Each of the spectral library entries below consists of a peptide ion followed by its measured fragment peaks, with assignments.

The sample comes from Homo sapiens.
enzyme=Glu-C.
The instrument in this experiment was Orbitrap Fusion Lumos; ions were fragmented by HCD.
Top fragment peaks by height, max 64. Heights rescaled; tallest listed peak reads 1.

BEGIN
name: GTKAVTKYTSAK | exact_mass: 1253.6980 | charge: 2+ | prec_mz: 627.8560
ProductMz  Int.  Ion
129.102  1.00  y(1)-H2O
130.086  0.05  y(1)-NH3
131.082  0.06  a(2)
147.113  0.17  y(1)
155.118  0.04
159.077  0.07  b(2)
178.253  0.22
178.262  0.04
200.139  0.06  y(2)-H2O
218.150  0.08  y(2)
225.135  0.03
230.150  0.10  int. TK
269.161  0.11  b(3)-H2O
287.172  0.09  b(3)
305.182  0.11  y(3)
322.188  0.04
330.214  0.04  a(4)
340.199  0.25  b(4)-H2O
358.209  0.40  b(4)
400.256  0.03  int. TKAV
406.231  0.14  y(4)
429.283  0.06  a(5)
439.267  0.06  b(5)-H2O
457.278  0.21  b(5)
484.776  0.06  y(9) 2+
539.818  0.04  y(10)-H2O 2+
540.313  0.07  b(6)-H2O
542.271  0.03
548.823  0.36  y(10) 2+
551.285  0.04  y(5)-H2O
558.328  0.04  b(6)
563.322  0.03
569.294  0.18  y(5)
588.326  0.09
599.347  0.08  y(11) 2+
601.334  0.04
605.843  0.04
609.847  0.08
610.838  0.04
618.852  0.36  precursor-H2O 2+
619.841  0.04
652.333  0.04
686.419  0.05  b(7)
697.389  0.15  y(6)
751.400  0.05
780.426  0.04  y(7)-H2O
781.428  0.04
798.437  0.61  y(7)
822.436  0.03
831.469  0.03  b(8)-H2O
849.487  0.05  b(8)
879.491  0.05  y(8)-H2O
897.505  0.59  y(8)
899.478  0.03
920.984  0.04
921.487  0.08
921.989  0.12
950.531  0.12  b(9)
968.542  0.80  y(9)
1037.568  0.03  b(10)
1091.593  0.03
1096.636  0.09  y(10)
1108.604  0.06  b(11)
1217.563  0.03
END
Reliability: 99%

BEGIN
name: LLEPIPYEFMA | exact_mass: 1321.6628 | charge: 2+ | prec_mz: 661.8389
ProductMz  Int.  Ion
102.055  0.08  imm E
104.053  0.68  imm M
106.049  0.10
120.081  1.00  imm F
129.102  0.11
136.076  0.12  imm Y
173.092  0.05
178.254  0.21
183.149  0.36
199.181  0.61  a(2)
203.118  0.10
209.092  0.05
211.144  0.16
221.096  0.46  y(2)
223.091  0.07
227.103  0.08
227.175  0.63  b(2)
233.129  0.28
243.134  0.09
251.121  0.19
261.124  0.35
277.119  0.09
279.117  0.13
293.114  0.08
294.181  0.06
324.228  0.10
340.187  0.12  int. LEP
356.218  0.20  b(3)
362.171  0.05
390.166  0.83  int. PYE
424.281  0.08
440.182  0.07  int. YEF
453.271  0.24  b(4)
503.250  0.06  int. IPYE
509.240  0.11
510.243  0.11
537.234  0.39  int. PYEF
538.361  0.10  a(5)
566.355  0.20  b(5)
592.276  0.09
600.303  0.10  int. PIPYE
601.306  0.12
617.336  0.05
650.318  0.06
651.321  0.08
664.412  0.05
668.275  0.07  int. PYEFM
669.278  0.10
745.377  0.07
746.380  0.09
747.376  0.11  int. PIPYEF
757.322  0.14  y(6)
758.325  0.24
763.402  0.06
764.406  0.07
826.468  0.05  b(7)
827.473  0.08
892.444  0.05
893.447  0.11
955.513  0.14  b(8)
956.515  0.29
990.499  0.06
1103.583  0.12
1104.585  0.12
END
Reliability: 99%

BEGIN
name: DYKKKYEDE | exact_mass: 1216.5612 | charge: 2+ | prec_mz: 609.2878
ProductMz  Int.  Ion
102.055  0.13  imm E
129.102  1.00
136.076  0.14  imm Y
148.061  0.16  y(1)
178.250  0.07
178.260  0.09
199.108  0.05
221.084  0.05
225.043  0.06
227.067  0.04
227.103  0.11
239.095  0.05
245.077  0.09  y(2)-H2O
251.103  0.51  a(2)
257.197  0.10  int. KK
263.088  0.25  y(2)
279.098  0.05  b(2)
292.166  0.10  int. YK
293.113  0.05  int. YE
333.177  0.12
355.069  0.04
356.146  0.06
420.261  0.06  int. YKK
420.735  0.04
461.730  0.06  y(7)-NH3 2+
469.244  0.05  b(7)-H2O 2+
469.736  0.04  b(7)-NH3 2+
470.243  0.27  y(7) 2+
478.248  0.33  b(7) 2+
486.285  0.05
487.255  0.07
526.756  0.05  b(8)-H2O 2+
527.252  0.08  b(8)-NH3 2+
535.292  0.04  b(4)
535.761  0.44  b(8) 2+
542.769  0.09  y(8)-H2O 2+
544.766  0.16
549.303  0.05  int. KKYE
550.315  0.05
551.775  0.76  y(8) 2+
555.194  0.07  y(4)
556.768  0.05
560.957  0.04
566.632  0.07
566.967  0.08
591.773  0.04
600.282  0.22  precursor-H2O 2+
600.779  0.29  precursor-NH3 2+
603.672  0.05
603.976  0.04
663.378  0.06  b(5)
664.330  0.08
683.287  0.23  y(5)
727.324  0.04
727.392  0.05
727.890  0.08
736.396  0.16
792.420  0.10
811.382  0.52  y(6)
826.443  0.05  b(6)
840.447  0.06
849.444  0.16
939.476  0.26  y(7)
955.486  0.10  b(7)
END
Reliability: 99%

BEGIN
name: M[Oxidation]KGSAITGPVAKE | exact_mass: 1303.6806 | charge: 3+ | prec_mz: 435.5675
ProductMz  Int.  Ion
102.055  0.10  imm E
110.072  0.06
127.087  0.26  int. GP-CO
129.103  1.00
130.050  0.11  y(1)-H2O
131.082  0.10  int. SA-CO
136.076  0.08
148.061  0.26  y(1)
155.082  0.23  int. GP
159.077  0.15  int. SA
165.069  0.07
169.134  0.36  int. PV-CO
178.257  0.08
197.129  0.24  int. PV
198.088  0.06
200.140  0.63  int. AK
212.140  0.07  b(2)-CH4SO
226.155  0.07
254.150  0.23  int. GPV
256.130  0.06  int. TGP
259.129  0.06  y(2)-NH3
268.166  0.21  int. PVA
272.161  0.84  y(5) 2+
276.138  0.14  b(2)
276.156  0.61  y(2)
288.663  0.12
297.193  0.12
300.672  0.10  y(6) 2+
325.188  0.19  int. GPVA
327.203  0.12
329.183  0.11  y(3)-H2O
347.193  0.72  y(3)
353.686  0.06
354.178  0.10
355.198  0.07  int. TGPV
359.194  0.06
372.189  0.11
382.172  0.06
396.261  0.14  int. PVAK
398.241  0.07
408.225  0.09
414.272  0.05
420.192  0.05  b(4)
426.235  0.11
427.233  0.19  b(5)-CH4SO
446.262  0.37  y(4)
453.283  0.05
456.294  0.05
463.234  0.07  a(5)
467.262  0.05
473.218  0.22  b(5)-H2O
488.255  0.06
491.229  0.99  b(5)
493.229  0.20
540.315  0.14  b(6)-CH4SO
543.314  0.57  y(5)
574.266  0.09
576.318  0.08  a(6)
586.303  0.05  b(6)-H2O
600.336  0.42  y(6)
604.313  0.33  b(6)
701.383  0.31  y(7)
702.386  0.39
745.373  0.06
END
Reliability: 99%